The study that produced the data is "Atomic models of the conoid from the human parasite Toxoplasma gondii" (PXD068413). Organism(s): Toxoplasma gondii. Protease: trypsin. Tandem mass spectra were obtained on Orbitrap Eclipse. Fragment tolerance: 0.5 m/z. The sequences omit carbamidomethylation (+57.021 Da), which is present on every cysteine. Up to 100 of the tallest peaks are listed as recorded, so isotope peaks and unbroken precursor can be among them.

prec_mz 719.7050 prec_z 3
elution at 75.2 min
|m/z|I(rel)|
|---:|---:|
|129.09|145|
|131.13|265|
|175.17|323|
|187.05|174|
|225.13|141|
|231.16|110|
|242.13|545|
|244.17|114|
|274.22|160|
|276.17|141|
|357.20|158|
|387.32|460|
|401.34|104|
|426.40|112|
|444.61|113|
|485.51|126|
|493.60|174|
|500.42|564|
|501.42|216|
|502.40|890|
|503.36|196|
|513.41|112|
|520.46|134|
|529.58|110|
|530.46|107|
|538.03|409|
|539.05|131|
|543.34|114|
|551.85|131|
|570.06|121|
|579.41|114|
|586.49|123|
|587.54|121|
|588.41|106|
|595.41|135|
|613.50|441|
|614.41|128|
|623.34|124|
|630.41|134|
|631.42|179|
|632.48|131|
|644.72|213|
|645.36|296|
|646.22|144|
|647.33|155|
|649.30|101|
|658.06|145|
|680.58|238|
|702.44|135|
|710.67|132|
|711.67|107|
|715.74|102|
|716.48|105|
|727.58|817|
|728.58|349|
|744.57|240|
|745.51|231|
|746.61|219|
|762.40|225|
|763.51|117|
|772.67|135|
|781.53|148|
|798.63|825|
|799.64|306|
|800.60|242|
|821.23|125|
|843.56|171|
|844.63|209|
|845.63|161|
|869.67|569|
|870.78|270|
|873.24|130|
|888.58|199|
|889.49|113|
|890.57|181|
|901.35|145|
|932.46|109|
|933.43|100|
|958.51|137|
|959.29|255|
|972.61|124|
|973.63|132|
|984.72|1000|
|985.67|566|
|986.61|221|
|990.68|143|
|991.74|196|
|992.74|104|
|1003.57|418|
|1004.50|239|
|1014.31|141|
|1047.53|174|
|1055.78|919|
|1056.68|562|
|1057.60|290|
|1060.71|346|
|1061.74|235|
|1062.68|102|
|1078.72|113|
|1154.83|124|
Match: LQDCKDQDVADAANLLLVR
ID confidence: 99%
Modifications: only the fixed ones
Error: +1.7 ppm
Bond coverage: 15 of 18
Protein: ARM repeats containing protein (TGME49_261440, A0A125YNN5)
Measured neutral mass: 2156.093 Da
Residues whose order the peaks leave open: L1-Q2, D6-D8
Explained peaks:
- 175.17: y1
- 242.13: b2
- 274.22: y2
- 357.20: b3
- 387.32: y3
- 500.42: y4
- 501.42: y4 13C
- 502.40: b8^2
- 551.85: b9^2
- 613.50: y5
- 614.41: y5 13C
- 645.36: b5
- 646.22: b5 13C
- 680.58: b12^2
- 727.58: y6
- 728.58: y6 13C
- 781.53: y7-17
- 798.63: y7
- 799.64: y7 13C
- 821.23: y15^2
- 869.67: y8
- 870.78: y8 13C
- 958.51: y17^2
- 984.72: y9
- 985.67: y9 13C
- 1003.57: b8
- 1004.50: b8 13C
- 1055.78: y10
- 1056.68: y10 13C
- 1154.83: y11